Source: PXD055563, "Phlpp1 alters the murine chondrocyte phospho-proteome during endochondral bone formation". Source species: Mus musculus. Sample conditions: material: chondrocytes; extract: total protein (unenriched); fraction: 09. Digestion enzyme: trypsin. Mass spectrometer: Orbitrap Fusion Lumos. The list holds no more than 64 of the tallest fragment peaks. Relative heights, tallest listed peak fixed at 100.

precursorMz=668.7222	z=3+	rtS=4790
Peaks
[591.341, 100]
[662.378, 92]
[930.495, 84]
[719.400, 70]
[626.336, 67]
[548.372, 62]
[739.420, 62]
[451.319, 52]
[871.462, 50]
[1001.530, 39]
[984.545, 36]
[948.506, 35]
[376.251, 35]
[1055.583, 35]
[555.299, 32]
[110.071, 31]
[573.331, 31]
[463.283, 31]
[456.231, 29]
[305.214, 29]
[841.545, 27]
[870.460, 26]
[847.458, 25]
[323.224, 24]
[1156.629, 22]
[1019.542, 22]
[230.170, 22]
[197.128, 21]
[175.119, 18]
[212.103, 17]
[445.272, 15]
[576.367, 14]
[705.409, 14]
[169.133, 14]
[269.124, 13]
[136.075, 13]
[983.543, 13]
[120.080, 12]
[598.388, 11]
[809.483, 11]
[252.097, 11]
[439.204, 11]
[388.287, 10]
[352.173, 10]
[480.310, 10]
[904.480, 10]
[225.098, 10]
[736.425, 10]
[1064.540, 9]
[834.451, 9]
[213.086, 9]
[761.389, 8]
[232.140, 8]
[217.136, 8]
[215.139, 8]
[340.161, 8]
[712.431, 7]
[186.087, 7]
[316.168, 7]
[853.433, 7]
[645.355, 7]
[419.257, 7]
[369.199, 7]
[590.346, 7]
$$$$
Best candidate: [TMTpro]-ASIEETEVPPVPK[TMTpro]
Match confidence: very high, 99%
Modifications: a TMTpro tag on the N-terminus and a TMTpro tag on K13; Molecular formula: C78[13C]14H152N16[15N]4O28; Precursor mass error: +0.6 ppm; Explained intensity: 19%; Bond coverage: 9 of 12; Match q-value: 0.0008; Protein match: Ribosomal RNA-processing protein 8 (Rrp8, Q9DB85); Organism: Mus musculus; Observed mass: 2003.145 Da; Stretches of unproven order: T6-E7, P9-V11
Peak identities:
m/z 305.21: intact tag
m/z 376.25: b1
m/z 445.27: b2-H2O
m/z 451.32: y1
m/z 463.28: b2
m/z 548.37: y2
m/z 576.37: b3
m/z 705.41: b4
m/z 834.45: b5
m/z 841.55: y5
m/z 1064.54: b7
Probable second peptide in the scan: [TMTpro]-ASQAGQTALMLAVSHGR (3+, m/z 668.03): y1 175.12, y2 232.14, y3 369.20, y4 456.23, y5 555.30, b3 591.34, y6 626.34, b4 662.38, b5 719.40, y7 739.42, b6 847.46, y8 870.46, b7 948.51, y9 983.54, b8 1019.54